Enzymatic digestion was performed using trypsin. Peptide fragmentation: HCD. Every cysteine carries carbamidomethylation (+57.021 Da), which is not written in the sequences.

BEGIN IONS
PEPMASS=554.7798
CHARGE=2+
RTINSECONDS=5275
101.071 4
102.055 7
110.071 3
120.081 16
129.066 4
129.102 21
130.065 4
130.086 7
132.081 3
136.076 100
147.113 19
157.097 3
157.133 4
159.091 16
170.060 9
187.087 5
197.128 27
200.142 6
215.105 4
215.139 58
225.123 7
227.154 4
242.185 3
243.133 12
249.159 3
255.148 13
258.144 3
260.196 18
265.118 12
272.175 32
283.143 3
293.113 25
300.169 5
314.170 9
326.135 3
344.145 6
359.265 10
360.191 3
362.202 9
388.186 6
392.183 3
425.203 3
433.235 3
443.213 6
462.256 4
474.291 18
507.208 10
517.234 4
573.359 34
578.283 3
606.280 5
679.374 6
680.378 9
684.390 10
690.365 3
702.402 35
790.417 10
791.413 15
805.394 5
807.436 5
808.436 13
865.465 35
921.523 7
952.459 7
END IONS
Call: GVFDEVSLDK - 80%
Annotated peaks:
ion	m/z
E immonium	102.06
F immonium	120.08
a2	129.10
y1-17	130.09
y1	147.11
b2	157.10
y4	462.26
y6	690.37
y7	805.39
y8	952.46